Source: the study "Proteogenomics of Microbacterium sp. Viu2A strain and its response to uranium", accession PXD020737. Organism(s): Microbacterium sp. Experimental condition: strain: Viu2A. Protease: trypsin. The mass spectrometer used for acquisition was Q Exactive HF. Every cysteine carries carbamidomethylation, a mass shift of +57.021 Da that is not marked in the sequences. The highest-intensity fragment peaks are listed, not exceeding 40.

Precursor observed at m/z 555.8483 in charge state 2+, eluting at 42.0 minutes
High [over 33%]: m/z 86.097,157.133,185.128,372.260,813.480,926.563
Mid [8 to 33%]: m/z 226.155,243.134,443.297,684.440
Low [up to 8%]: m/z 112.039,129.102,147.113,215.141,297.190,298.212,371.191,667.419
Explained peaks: 86.097 imm L/I | 129.102 y1-H2O | 147.113 y1 | 157.133 a2 | 185.128 b2 | 215.141 int(IE-CO) | 226.155 int(PK) | 243.134 int(IE) | 297.190 int(APK) | 298.212 b3 | 371.191 int(IEQ) | 372.260 y3 | 443.297 y4 | 667.419 y6-NH3 | 684.440 y6 | 813.480 y7 | 926.563 y8
Leading candidate: AIIEQLAPKK
Match confidence: 99%
Alternative assignments: nothing close
PTMs: none | Molecular formula: C51H91N13O14 | Measured neutral mass: 1109.682 Da